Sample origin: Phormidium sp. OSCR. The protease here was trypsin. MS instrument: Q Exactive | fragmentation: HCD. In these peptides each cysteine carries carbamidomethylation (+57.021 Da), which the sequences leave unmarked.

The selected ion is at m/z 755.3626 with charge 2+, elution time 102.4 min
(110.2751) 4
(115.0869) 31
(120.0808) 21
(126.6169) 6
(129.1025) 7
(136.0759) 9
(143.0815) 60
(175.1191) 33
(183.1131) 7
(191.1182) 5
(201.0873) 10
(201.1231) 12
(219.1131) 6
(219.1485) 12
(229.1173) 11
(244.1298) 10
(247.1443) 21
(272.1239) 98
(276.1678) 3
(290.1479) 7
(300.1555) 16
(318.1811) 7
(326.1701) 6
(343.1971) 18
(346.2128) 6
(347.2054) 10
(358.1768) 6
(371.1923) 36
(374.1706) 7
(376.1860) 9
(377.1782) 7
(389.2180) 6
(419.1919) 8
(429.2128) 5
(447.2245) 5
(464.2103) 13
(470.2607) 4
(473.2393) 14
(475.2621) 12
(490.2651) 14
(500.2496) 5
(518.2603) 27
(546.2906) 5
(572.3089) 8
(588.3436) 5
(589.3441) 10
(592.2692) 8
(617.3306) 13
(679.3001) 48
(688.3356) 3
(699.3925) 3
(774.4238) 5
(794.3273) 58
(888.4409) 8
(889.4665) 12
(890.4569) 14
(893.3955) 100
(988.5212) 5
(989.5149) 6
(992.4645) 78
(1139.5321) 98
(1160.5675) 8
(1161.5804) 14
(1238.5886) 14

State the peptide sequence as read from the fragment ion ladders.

Taking the precursor at m/z 755.3626 with its charge of 2+, we get a neutral mass of 1508.711 Da.

y ladder, read from the C-terminal end, beginning with water plus a proton (19.018):
y1 175.1191: +156.1013 = R
y2 290.1479: +115.0288 = D
y3 377.1782: +87.0303 = S
y4 464.2103: +87.0321 = S
y5 592.2692: +128.0589 = Q
y6 679.3001: +87.0309 = S
y7 794.3273: +115.0272 = D
y8 893.3955: +99.0682 = V
y9 992.4645: +99.0690 = V
y10 1139.5321: +147.0676 = F
Between the last y ion and the whole peptide (MH+): 370.19 = a stretch of undetermined residues

b-ion ladder, read starting at the N-terminus, from a single proton (1.007):
b2 143.0815: +142.0742 = maybe A + A
b3 272.1239: +129.0424 = E
b4 371.1923: +99.0684 = V
b5 518.2603: +147.0680 = F
b6 617.3306: +99.0703 = V

Sequence with mass gaps: (142.0742 Da)EVFVVDSQSSDR.

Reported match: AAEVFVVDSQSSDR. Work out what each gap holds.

142.0742 Da is AA, whose residues add up to 142.074.
Peptide mass: 1508.711 Da (calculated).

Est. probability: 0.99
Peak assignments: y1 (175.1191), y2 (290.1479), y3 (377.1782), y4 (464.2103), y5 (592.2692), y6 (679.3001), y7 (794.3273), y8 (893.3955), y9 (992.4645), y10 (1139.5321), b2 (143.0815), b3 (272.1239), b4 (371.1923), b5 (518.2603), b6 (617.3306), b5-H2O (500.2496), a2 (115.0869), a3 (244.1298), a4 (343.1971), a5 (490.2651), internal AE (201.0873), internal EV-CO (201.1231), internal VF-CO (219.1485), internal EV (229.1173), internal VF (247.1443), internal AEV (300.1555), internal VFV (346.2128), internal EVF-H2O (358.1768), internal EVF (376.1860), internal AEVF (447.2245), imm. F (120.0808)